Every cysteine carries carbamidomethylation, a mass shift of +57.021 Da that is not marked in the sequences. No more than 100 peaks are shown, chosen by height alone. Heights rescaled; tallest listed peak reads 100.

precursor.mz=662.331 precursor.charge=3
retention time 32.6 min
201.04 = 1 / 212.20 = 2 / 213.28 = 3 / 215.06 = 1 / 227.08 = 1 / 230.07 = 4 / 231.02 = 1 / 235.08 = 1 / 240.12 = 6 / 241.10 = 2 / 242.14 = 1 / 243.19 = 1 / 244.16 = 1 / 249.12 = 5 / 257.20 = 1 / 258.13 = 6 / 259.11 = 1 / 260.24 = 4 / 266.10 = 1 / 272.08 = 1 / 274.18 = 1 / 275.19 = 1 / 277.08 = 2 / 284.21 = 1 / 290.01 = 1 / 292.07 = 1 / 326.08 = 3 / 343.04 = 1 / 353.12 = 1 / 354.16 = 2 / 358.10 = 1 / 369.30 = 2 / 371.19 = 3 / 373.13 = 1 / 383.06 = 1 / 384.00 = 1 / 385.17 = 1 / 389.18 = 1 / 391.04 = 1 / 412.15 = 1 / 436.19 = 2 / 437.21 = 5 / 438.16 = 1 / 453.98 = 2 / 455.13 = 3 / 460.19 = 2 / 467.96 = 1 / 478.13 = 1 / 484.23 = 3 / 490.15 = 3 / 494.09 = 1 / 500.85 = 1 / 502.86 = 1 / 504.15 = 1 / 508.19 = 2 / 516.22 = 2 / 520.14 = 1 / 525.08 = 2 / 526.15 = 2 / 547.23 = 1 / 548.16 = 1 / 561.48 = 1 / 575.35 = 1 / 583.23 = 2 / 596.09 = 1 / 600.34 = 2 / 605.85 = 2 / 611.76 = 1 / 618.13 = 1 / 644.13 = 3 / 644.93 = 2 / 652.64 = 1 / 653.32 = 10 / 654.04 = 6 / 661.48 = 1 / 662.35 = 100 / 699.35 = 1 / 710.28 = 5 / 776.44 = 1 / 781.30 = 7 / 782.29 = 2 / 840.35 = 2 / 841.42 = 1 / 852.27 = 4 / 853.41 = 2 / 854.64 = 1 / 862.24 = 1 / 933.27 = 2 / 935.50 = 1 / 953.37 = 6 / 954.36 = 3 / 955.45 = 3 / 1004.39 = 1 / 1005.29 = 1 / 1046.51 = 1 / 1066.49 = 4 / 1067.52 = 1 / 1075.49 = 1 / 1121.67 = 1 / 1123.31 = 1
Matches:
  YLNDQEFAAAYVSTHKK, 90%
Theoretical neutral mass: 1983.9690 Da | Share of listed intensity explained: 6% | Cleavages seen: 8 of 16 | Protein: Regulatory protein RecX (recX, O31575) | Residues: 106-122 | Protein's organism: Bacillus subtilis | Order taken from the database: Y1-L2, N3-E6, A9-Y11, S13-T14
Peak labels: 249.12 a2+; 600.34 y5+; 277.08 b2+; 412.15 y3+; 502.86 y9++; 699.35 y6+; 1075.49 y10+; 275.19 y2+; 611.76 y11++

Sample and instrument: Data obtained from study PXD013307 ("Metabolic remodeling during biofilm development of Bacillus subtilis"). In terms of species, the sample is from Bacillus subtilis subsp. subtilis NCIB 3610 = ATCC 6051 = DSM 10. Enzymatic digestion was performed using trypsin. Dissociation method: HCD. Expect fragment mass errors of up to 0.5 m/z.